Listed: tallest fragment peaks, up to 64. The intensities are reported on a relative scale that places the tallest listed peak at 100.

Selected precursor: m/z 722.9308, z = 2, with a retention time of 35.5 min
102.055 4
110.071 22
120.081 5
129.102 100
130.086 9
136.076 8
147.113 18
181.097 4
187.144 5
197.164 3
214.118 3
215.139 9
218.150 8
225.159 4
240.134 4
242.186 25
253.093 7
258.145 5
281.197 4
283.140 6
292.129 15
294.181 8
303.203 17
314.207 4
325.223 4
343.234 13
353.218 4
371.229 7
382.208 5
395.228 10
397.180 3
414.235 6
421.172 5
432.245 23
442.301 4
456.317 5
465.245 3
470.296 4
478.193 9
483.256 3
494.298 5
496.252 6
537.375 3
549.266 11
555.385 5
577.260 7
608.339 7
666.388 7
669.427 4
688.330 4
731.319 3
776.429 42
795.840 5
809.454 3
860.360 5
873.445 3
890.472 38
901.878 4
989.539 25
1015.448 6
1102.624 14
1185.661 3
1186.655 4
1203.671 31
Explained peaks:
ion	m/z
y1	147.113
y2	294.181
y3	395.228
y4	494.298
y5	608.339
y7	776.429
y8	890.472
y9	989.539
y10	1102.624
y11	1203.671
y12 2+	666.388
b2	242.186
b3	343.234
b4	456.317
b5	555.385
b6	669.427
y1-H2O	129.102
y1-NH3	130.086
y8-NH3	873.445
y11-H2O	1185.661
y11-NH3	1186.655
b2-NH3	225.159
b3-H2O	325.223
b5-H2O	537.375
internal TL-CO	187.144
internal VN	214.118
internal TL	215.139
internal NPA	283.140
internal TLV	314.207
internal VNPA	382.208
internal NPAN	397.180
internal KTLV	442.301
internal PANVT	483.256
imm. F	120.081
Proposed sequence: LKTLVNPANVTFK
P(correct): 0.99
Not ruled out: none in contention
Formula: C67H113N17O18 | Theoretical neutral mass: 1443.8449 Da | Matched intensity: 67% | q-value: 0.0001 | Neutral mass: 1443.847 Da | Stretches of unproven order: P7-A8

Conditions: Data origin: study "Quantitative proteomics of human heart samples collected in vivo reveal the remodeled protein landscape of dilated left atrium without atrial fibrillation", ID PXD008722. Taxon: Homo sapiens. Tissue homogenized, TCA precipitated, reduced/alkylated, Lys-C/trypsin in-solution digest, C18 SepPak desalting, high-pH reversed-phase prefractionation into 12 fractions; nano-LC C18 1 h gradient, Q Exactive HF, positive ESI, data-dependent Top12 HCD. Sample details: material: right atrium biopsy; clinical group: mitral valve regurgitation; fraction: 6. Protease used: trypsin. The technique used to fragment the peptides was HCD.